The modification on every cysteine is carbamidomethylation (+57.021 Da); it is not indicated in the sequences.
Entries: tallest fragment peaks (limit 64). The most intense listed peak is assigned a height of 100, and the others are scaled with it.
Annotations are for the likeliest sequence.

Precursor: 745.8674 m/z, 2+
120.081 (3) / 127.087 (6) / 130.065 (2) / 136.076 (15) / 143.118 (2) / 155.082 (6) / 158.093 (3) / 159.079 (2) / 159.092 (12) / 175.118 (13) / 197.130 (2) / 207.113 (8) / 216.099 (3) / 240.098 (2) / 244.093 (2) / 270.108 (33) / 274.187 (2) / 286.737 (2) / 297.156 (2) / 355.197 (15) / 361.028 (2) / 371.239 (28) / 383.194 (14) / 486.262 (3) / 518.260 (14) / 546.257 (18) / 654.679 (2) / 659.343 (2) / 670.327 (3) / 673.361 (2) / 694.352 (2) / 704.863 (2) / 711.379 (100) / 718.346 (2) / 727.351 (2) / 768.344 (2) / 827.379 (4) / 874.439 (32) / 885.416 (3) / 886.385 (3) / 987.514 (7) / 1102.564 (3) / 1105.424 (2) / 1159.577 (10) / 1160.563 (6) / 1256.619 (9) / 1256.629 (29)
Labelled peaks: 711.379 is y6; 270.108 is int PGD; 874.439 is y7; 1256.629 is y11; 371.239 is y3; 546.257 is int PGDLY; 136.076 is Y immonium; 383.194 is int PGDL; 175.118 is y1; 1159.577 is y10; 207.113 is a2; 987.514 is y8; 155.082 is int PG; 127.087 is int PG-CO; 486.262 is y4; 1102.564 is y9; 216.099 is int QD-CO; 158.093 is y1-NH3; 694.352 is y6-NH3; 244.093 is int QD; 274.187 is y2
Proposed sequence: YAPGDLYPQDPVR, 99%
Backbone bonds with an ion: 10 of 12; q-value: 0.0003; Precursor neutral mass: 1489.720 Da

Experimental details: The sample analysed here came from Pseudomonas aeruginosa BWHPSA046. Target proteins of the cyclophostin/cyclipostin analog inhibitor probe CyC32yne were captured from a total lysate of Pseudomonas aeruginosa PAO1 by click-chemistry activity-based protein profiling. Probe-treated lysate was compared with a DMSO control lysate by label-free proteomics. Recorded for this sample: strain: PAO1; material: total cell lysate; extract: streptavidin enrichment of desthiobiotin-clicked proteins. Protease used: trypsin. Instrument | Q Exactive Plus. Peaks come from MaxQuant's processed lists, in which most multiply charged fragments are given as 1+.